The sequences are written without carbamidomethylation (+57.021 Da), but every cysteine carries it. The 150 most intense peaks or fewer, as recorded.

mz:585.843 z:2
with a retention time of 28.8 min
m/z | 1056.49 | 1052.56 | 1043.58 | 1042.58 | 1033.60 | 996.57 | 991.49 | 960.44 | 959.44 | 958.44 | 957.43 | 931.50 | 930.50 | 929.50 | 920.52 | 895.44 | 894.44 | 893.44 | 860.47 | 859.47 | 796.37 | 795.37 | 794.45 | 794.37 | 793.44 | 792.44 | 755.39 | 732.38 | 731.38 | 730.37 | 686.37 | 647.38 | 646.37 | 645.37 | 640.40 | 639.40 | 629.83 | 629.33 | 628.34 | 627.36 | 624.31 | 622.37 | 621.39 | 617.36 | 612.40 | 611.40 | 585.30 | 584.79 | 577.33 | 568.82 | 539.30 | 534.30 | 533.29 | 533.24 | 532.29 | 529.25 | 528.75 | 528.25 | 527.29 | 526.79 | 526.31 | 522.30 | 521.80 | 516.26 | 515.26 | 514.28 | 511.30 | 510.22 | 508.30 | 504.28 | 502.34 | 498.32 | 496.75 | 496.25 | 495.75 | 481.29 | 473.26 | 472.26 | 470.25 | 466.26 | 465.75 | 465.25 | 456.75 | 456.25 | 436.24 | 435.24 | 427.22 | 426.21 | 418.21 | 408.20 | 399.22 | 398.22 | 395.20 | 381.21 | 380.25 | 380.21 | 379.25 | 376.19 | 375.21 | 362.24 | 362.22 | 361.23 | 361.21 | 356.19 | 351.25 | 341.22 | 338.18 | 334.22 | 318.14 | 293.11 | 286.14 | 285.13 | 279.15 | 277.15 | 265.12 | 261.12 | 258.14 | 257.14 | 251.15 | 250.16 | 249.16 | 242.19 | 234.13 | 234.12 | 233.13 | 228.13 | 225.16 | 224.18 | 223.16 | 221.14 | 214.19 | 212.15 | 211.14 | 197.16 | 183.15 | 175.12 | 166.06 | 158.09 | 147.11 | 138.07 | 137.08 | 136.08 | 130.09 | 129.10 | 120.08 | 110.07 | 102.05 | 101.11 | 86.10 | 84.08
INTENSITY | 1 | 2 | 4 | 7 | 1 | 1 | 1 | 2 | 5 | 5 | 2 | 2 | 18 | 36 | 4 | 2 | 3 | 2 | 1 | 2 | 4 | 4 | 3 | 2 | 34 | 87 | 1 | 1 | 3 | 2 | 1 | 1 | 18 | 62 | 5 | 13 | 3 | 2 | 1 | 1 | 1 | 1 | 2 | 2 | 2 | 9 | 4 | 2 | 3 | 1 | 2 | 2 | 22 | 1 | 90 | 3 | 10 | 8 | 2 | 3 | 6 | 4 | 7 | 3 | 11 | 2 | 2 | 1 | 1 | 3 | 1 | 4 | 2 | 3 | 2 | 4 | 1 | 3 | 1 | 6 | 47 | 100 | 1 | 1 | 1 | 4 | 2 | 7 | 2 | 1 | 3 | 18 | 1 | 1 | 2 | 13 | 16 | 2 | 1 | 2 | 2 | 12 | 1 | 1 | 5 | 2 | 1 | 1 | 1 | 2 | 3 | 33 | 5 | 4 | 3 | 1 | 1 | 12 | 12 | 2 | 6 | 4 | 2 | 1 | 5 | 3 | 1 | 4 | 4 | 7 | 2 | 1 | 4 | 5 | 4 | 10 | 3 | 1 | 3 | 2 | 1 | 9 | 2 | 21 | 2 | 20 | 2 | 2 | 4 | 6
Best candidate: KIHFLPPYR [confident]
Monoisotopic mass: 1169.6709 Da
Share of listed intensity explained: 78%
Cleavages seen: 8 of 8
Measured neutral mass: 1169.671 Da
Stretches of unproven order: none
Marked peaks:
immonium K-NH3	84.08
immonium L/I	86.10
a1	101.11
immonium H	110.07
immonium F	120.08
immonium Y	136.08
immonium Y isotope	137.08
y1-NH3	158.09
y1	175.12
a2	214.19
int(IH-CO)	223.16
b2-H2O	224.18
b2-NH3	225.16
int(PY-CO)	233.13
int(PY-CO) isotope	234.13
b2	242.19
int(IH)	251.15
int(HF-CO)	257.14
int(HF-CO) isotope	258.14
int(PY)	261.12
int(HF)	285.13
int(HF) isotope	286.14
y2	338.18
a3	351.25
b3-H2O	361.23
b3-NH3	362.22
b3-H2O isotope	362.24
b3	379.25
b3 isotope	380.25
int(IHF)	398.22
int(IHF) isotope	399.22
y3-NH3	418.21
y3	435.24
y3 isotope	436.24
y7^2+	465.25
y7^2+ isotope	465.75
y7^2+ 2nd isotope	466.26
a4	498.32
b4-H2O	508.30
int(IHFL)	511.30
y4-H2O	514.28
y4-NH3	515.26
y4-NH3 isotope	516.26
y8^2+	521.80
y8^2+ isotope	522.30
b4	526.31
y4	532.29
y4 isotope	533.29
y4 2nd isotope	534.30
p-NH3^2+	577.33
a5	611.40
a5 isotope	612.40
b5-H2O	621.39
b5-NH3	622.37
y5-NH3	628.34
b5	639.40
b5 isotope	640.40
y5	645.37
y5 isotope	646.37
y5 2nd isotope	647.38
y6	792.44
y6 isotope	793.44
y6 2nd isotope	794.45
y7	929.50
y7 isotope	930.50
y7 2nd isotope	931.50
b8	996.57
y8	1042.58
y8 isotope	1043.58
Likely interfering peptide: LPYGNLDM(+15.99)TK (2+, m/z 584.29): y1 147.11, b2 211.14, y3 395.20, y4 510.22, y7 794.37, y8 957.43

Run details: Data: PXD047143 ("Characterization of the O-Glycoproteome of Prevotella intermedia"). Sample organism: Prevotella intermedia ATCC 25611 = DSM 20706. Experimental condition: strain: ATCC 25611. Peptides were produced with trypsin as the protease. Instrument used: Orbitrap Fusion Lumos.